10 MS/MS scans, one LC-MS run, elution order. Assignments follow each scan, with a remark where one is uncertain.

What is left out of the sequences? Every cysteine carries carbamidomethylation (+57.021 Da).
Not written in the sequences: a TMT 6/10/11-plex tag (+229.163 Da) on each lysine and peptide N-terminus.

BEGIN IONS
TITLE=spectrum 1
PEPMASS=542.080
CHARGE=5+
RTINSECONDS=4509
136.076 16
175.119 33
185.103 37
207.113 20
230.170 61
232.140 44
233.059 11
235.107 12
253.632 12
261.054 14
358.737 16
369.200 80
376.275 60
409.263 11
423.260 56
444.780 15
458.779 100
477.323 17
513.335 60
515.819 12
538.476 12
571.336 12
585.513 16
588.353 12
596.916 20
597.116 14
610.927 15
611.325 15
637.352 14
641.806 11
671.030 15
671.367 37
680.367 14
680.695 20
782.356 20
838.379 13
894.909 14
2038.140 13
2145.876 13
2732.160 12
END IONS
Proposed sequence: KEEAPQSEAPRVEECHHGR as its M+2 isotope, 0.99
PTMs: only the fixed ones
Intensity explained: 51%
Cleavages seen: 10 of 18
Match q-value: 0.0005
Precursor neutral mass: 2705.364 Da (M+2 peak)
Residues whose order the peaks leave open: K1-E2, P5-Q6, S7-E13
What each peak is: {"175.12": "y1", "232.14": "y2", "369.20": "y3", "185.10": "y3^2+", "253.63": "y4^2+", "782.36": "y13^2+", "894.91": "y15^2+", "358.74": "b2^2+", "423.26": "b3^2+", "458.78": "b4^2+", "571.34": "b6^2+", "637.35": "b13^3+", "680.37": "b14^3+", "230.17": "intact tag"}

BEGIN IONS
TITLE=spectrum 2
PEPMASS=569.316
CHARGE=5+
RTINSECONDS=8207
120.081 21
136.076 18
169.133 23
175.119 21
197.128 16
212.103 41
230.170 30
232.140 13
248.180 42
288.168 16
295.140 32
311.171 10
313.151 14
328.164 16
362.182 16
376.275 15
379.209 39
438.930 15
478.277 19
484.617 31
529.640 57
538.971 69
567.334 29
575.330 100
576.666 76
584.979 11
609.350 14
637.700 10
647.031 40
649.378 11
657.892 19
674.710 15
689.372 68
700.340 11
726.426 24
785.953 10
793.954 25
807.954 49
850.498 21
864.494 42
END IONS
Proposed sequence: KVIEDRDHYIPN[Deamidated]TLNPVFGR, 0.75; else KVIEDRDHYIPNTLNPVFGR as its M+1 isotope, 0.10; else KVIEDRDHYIPNTLN[Deamidated]PVFGR, 0.05
Deamidation and a 13C precursor both add about 1 Da.
Precursor neutral mass: 2841.544 Da
What each peak is (top candidate): {"175.12": "y1", "232.14": "y2", "379.21": "y3", "478.28": "y4", "575.33": "y5", "288.17": "y5^2+", "689.37": "y6", "657.89": "b7^2+", "438.93": "b7^3+", "726.43": "b8^2+", "484.62": "b8^3+", "807.95": "b9^2+", "538.97": "b9^3+", "864.49": "b10^2+", "576.67": "b10^3+", "362.18": "y3-NH3", "649.38": "b7-NH3^2+", "169.13": "int. PV-CO", "197.13": "int. PV", "212.10": "int. NP", "311.17": "int. NPV", "120.08": "immonium F", "136.08": "immonium Y", "230.17": "intact tag"}

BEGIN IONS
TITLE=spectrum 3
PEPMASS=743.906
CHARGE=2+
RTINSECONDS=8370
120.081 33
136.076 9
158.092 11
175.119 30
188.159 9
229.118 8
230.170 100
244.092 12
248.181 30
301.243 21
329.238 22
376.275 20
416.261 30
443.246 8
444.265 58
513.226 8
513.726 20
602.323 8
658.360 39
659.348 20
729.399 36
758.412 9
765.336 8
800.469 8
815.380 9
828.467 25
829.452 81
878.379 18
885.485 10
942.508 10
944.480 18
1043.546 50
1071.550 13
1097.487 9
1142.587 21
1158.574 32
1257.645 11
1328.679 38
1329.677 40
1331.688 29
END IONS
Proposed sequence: VN[Deamidated]VDAVGGEALGR, 0.99
PTMs: deamidation on N2
Intensity explained: 68%
Cleavages seen: 11 of 12
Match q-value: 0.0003
Precursor neutral mass: 1485.797 Da
Residues whose order the peaks leave open: L11-G12
What each peak is: {"175.12": "y1", "416.26": "y4", "602.32": "y6", "659.35": "y7", "758.41": "y8", "829.45": "y9", "944.48": "y10", "1043.55": "y11", "1158.57": "y12", "329.24": "b1", "444.27": "b2", "658.36": "b4", "729.40": "b5", "828.47": "b6", "885.49": "b7", "942.51": "b8", "1071.55": "b9", "1142.59": "b10", "158.09": "y1-NH3", "301.24": "a1", "800.47": "a6", "244.09": "int. GGE", "230.17": "intact tag"}

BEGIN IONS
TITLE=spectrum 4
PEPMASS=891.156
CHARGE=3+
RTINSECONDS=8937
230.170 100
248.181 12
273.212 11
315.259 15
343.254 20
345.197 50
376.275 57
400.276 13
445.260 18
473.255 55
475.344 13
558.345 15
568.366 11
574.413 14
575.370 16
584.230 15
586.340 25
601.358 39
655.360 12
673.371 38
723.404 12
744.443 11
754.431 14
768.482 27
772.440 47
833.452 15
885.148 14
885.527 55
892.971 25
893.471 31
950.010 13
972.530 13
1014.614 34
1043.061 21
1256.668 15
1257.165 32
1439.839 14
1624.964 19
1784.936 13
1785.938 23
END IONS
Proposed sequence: DQISVLPNEQDLVREEAQK as its M+2 isotope, 0.95
PTMs: only the fixed ones
Intensity explained: 69%
Cleavages seen: 10 of 18
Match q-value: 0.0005
Precursor neutral mass: 2670.446 Da (M+2 peak)
Residues whose order the peaks leave open: P7-D11, L12-R14, A17-Q18
What each peak is: {"376.28": "y1", "575.37": "y3", "833.45": "y5", "601.36": "y8^2+", "1784.94": "y13", "892.97": "y13^2+", "345.20": "b1", "473.26": "b2", "586.34": "b3", "673.37": "b4", "772.44": "b5", "885.53": "b6", "972.53": "y6-NH3", "655.36": "b4-H2O", "754.43": "b5-H2O", "445.26": "a2", "558.35": "a3", "744.44": "a5", "584.23": "int. PNEQD", "230.17": "intact tag", "893.47": "y13^2+ 13C", "1785.94": "y13 13C"}

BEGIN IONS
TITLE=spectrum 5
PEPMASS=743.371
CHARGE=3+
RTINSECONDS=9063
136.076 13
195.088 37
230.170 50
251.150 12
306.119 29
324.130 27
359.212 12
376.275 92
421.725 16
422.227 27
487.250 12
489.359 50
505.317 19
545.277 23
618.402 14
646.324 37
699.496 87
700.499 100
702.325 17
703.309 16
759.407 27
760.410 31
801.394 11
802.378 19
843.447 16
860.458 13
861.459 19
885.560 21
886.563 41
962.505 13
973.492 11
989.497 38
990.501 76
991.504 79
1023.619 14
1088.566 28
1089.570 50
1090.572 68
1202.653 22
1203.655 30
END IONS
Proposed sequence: DNEN[Deamidated]VVNEYSSELEK, 0.40; else DN[Deamidated]ENVVNEYSSELEK, 0.20; else DNENVVN[Deamidated]EYSSELEK, 0.10
Localization is not certain.
Precursor neutral mass: 2227.091 Da
What each peak is (top candidate): {"376.28": "y1", "505.32": "y2", "618.40": "y3", "703.31": "b4", "802.38": "b5", "136.08": "immonium Y", "230.17": "intact tag"}

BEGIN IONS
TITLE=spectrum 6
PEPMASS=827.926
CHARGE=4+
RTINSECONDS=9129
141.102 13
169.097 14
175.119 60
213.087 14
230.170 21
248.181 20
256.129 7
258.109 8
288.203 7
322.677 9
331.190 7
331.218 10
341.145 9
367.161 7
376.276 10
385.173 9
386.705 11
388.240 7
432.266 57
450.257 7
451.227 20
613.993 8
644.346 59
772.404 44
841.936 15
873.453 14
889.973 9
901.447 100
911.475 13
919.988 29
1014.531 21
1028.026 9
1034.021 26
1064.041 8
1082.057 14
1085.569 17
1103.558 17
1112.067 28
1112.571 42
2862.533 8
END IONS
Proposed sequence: TTPDQELAPASEPVWERPWSVEEIRR as its M+1 isotope, 0.90
PTMs: only the fixed ones
Intensity explained: 76%
Cleavages seen: 10 of 25
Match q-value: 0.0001
Precursor neutral mass: 3307.675 Da (M+1 peak)
Residues whose order the peaks leave open: P3-D4, P9-A10, S11-E12, P13-R25
What each peak is: {"175.12": "y1", "919.99": "y14^2+", "1028.03": "y16^2+", "1112.07": "y18^2+", "331.22": "b1", "432.27": "b2", "644.35": "b4", "772.40": "b5", "901.45": "b6", "1014.53": "b7", "1085.57": "b8", "911.48": "y14-NH3^2+", "1103.56": "y18-NH3^2+", "873.45": "a6", "141.10": "int. AP-CO", "169.10": "int. AP", "213.09": "int. PD", "256.13": "int. PAS", "258.11": "int. QE", "341.15": "int. PDQ", "385.17": "int. PASE", "230.17": "intact tag", "1112.57": "y18^2+ 13C"}

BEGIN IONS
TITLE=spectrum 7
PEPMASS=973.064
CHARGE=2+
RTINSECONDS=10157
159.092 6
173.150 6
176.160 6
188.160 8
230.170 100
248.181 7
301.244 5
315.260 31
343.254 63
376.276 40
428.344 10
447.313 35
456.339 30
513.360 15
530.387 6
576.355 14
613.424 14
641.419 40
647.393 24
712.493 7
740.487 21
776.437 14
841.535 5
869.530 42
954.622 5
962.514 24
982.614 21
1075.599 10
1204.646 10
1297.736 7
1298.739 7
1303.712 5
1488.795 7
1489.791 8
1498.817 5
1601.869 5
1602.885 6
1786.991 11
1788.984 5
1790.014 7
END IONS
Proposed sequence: LIGQVEIWEAEAK as its M+1 isotope, 0.99
PTMs: only the fixed ones
Intensity explained: 91%
Cleavages seen: 12 of 12
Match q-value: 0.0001
Precursor neutral mass: 1944.113 Da (M+1 peak)
Residues whose order the peaks leave open: none
What each peak is: {"376.28": "y1", "447.31": "y2", "576.36": "y3", "647.39": "y4", "776.44": "y5", "962.51": "y6", "1075.60": "y7", "1204.65": "y8", "1303.71": "y9", "1488.80": "y11", "1601.87": "y12", "343.25": "b1", "456.34": "b2", "513.36": "b3", "641.42": "b4", "740.49": "b5", "869.53": "b6", "982.61": "b7", "1297.74": "b9", "315.26": "a1", "428.34": "a2", "613.42": "a4", "712.49": "a5", "841.54": "a6", "954.62": "a7", "159.09": "immonium W", "230.17": "intact tag", "1298.74": "b9 13C", "1489.79": "y11 13C", "1602.89": "y12 13C"}

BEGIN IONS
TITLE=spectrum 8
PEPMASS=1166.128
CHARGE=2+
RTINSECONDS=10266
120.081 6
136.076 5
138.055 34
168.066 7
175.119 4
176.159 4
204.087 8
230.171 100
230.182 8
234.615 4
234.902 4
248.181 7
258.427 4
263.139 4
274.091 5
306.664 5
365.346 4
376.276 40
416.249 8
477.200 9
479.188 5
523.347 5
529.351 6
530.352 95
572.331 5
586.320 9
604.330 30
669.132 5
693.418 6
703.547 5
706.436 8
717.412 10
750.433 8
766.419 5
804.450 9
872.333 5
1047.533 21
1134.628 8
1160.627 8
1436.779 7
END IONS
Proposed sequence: WSTISENLFATTGYPGK as its M+1 isotope, 0.99
PTMs: only the fixed ones
Intensity explained: 67%
Cleavages seen: 10 of 16
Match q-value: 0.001
Precursor neutral mass: 2330.241 Da (M+1 peak)
Residues whose order the peaks leave open: S2-T3, E6-N7, F9-T12, P15-G16
What each peak is: {"376.28": "y1", "530.35": "y3", "693.42": "y4", "750.43": "y5", "416.25": "b1", "604.33": "b3", "717.41": "b4", "804.45": "b5", "1047.53": "b7", "1160.63": "b8", "586.32": "b3-H2O", "120.08": "immonium F", "136.08": "immonium Y", "230.17": "intact tag"}

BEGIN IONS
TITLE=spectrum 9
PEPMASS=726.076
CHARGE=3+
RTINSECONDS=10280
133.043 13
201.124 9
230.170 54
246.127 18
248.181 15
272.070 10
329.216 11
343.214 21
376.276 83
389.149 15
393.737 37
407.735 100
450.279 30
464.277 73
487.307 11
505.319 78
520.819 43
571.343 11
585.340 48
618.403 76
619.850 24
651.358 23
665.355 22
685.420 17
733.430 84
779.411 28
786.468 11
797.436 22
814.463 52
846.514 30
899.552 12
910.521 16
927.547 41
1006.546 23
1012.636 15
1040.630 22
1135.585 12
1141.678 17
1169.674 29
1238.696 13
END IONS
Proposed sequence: RAVEELLECLDLEK as its M+1 isotope, 0.99
PTMs: only the fixed ones
Intensity explained: 84%
Cleavages seen: 10 of 13
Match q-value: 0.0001
Precursor neutral mass: 2175.206 Da (M+1 peak)
Residues whose order the peaks leave open: R1-E4
What each peak is: {"376.28": "y1", "505.32": "y2", "618.40": "y3", "733.43": "y4", "846.51": "y5", "1006.55": "y6", "1135.59": "y7", "685.42": "b4", "343.21": "b4^2+", "814.46": "b5", "407.74": "b5^2+", "927.55": "b6", "464.28": "b6^2+", "1040.63": "b7", "520.82": "b7^2+", "1169.67": "b8", "585.34": "b8^2+", "665.36": "b9^2+", "779.41": "b11^2+", "487.31": "y2-H2O", "797.44": "b5-NH3", "910.52": "b6-NH3", "786.47": "a5", "899.55": "a6", "1012.64": "a7", "1141.68": "a8", "389.15": "int. CLD", "133.04": "immonium C(cam)", "230.17": "intact tag"}

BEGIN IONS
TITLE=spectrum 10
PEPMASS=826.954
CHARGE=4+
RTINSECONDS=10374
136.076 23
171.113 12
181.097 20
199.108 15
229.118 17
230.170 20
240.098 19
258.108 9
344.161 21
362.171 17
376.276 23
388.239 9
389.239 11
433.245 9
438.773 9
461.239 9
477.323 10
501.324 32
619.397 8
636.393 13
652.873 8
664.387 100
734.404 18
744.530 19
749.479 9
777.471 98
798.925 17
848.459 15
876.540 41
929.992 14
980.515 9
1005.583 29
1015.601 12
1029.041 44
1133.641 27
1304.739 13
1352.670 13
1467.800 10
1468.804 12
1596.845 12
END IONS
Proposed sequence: GTLYIVEQIPTYVEYSEQTDVLRK as its M+2 isotope, 0.99
PTMs: only the fixed ones
Intensity explained: 91%
Cleavages seen: 16 of 23
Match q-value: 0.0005
Precursor neutral mass: 3303.787 Da (M+2 peak)
Residues whose order the peaks leave open: G1-T2, S16-D20, V21-R23
What each peak is: {"376.28": "y1", "744.53": "y4", "1304.74": "y9", "652.87": "y9^2+", "1467.80": "y10", "734.40": "y10^2+", "1596.85": "y11", "798.93": "y11^2+", "848.46": "y12^2+", "929.99": "y13^2+", "980.52": "y14^2+", "1029.04": "y15^2+", "388.24": "b2", "501.32": "b3", "664.39": "b4", "777.47": "b5", "876.54": "b6", "1005.58": "b7", "1133.64": "b8", "636.39": "a4", "749.48": "a5", "171.11": "int. PT-CO", "181.10": "int. PT-H2O", "199.11": "int. PT", "229.12": "int. VE", "240.10": "int. EQ-H2O", "258.11": "int. EQ", "344.16": "int. PTY-H2O", "362.17": "int. PTY", "461.24": "int. PTYV", "136.08": "immonium Y", "230.17": "intact tag", "1468.80": "y10 13C"}

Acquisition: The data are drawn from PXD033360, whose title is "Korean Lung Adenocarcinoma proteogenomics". The sample was taken from Homo sapiens. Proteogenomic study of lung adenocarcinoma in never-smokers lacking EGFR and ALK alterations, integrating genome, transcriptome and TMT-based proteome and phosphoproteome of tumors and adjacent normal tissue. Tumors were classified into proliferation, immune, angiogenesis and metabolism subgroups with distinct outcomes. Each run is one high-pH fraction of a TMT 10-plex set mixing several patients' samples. Sample details: material: lung tissue; clinical group: never-smoker lung adenocarcinoma without EGFR or ALK alteration; extract: tryptic peptides, high-pH reversed-phase fraction, global proteome; fraction: 22. enzyme=trypsin. These are HCD spectra acquired on Q Exactive.